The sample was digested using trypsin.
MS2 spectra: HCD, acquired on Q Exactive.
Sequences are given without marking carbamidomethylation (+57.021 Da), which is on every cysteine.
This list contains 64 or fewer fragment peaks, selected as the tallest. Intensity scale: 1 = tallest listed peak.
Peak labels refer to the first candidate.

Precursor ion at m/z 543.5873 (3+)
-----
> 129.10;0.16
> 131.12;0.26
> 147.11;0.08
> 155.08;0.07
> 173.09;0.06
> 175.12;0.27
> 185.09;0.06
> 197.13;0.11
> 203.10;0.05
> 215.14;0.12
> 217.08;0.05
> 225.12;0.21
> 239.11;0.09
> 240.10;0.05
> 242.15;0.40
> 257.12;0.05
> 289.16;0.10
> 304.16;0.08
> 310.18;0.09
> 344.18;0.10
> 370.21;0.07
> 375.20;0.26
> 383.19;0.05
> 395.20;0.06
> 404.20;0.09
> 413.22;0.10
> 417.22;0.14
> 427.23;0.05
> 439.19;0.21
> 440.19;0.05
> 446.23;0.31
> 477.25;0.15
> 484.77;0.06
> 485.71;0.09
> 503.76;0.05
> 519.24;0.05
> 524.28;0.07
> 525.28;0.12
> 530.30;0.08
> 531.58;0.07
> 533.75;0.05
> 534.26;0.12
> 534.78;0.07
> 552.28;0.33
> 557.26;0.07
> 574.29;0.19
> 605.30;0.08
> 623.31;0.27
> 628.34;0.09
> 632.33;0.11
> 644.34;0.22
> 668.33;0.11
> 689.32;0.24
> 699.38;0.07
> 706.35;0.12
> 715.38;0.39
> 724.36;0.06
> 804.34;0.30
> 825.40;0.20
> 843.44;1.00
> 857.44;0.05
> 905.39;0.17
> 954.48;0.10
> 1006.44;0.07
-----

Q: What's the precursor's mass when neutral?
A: Neutral mass: 1627.740 Da; formula: (m/z − 1.00728) × 3.

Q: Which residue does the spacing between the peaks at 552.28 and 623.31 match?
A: The distance between the peaks is 71.03, which fits the residue mass of alanine (A), 71.04.

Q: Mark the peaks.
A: 175.12 (y1) | 304.16 (y2) | 375.20 (y3) | 446.23 (y4) | 574.29 (y5) | 689.32 (y6) | 804.34 (y7) | 905.39 (y8) | 1006.44 (y9) | 239.11 (b2) | 439.19 (b4) | 552.28 (b5) | 623.31 (b6) | 724.36 (b7) | 825.40 (b8) | 557.26 (y5-NH3) | 534.26 (b5-H2O) | 605.30 (b6-H2O) | 706.35 (b7-H2O) | 404.20 (b8-H2O++) | 524.28 (a5) | 155.08 (internal AT-H2O) | 173.09 (internal AT) | 185.09 (internal TT-H2O) | 203.10 (internal TT) | 217.08 (internal TD)

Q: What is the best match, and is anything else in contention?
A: HTEAIATTDDQAAER (0.99)
Probably co-isolated: LQQANLQNR (2+, m/z 542.79): 242.15 (b2) | 289.16 (y2) | 370.21 (b3) | 417.22 (y3) | 530.30 (y4) | 644.34 (y5) | 715.38 (y6) | 843.44 (y7)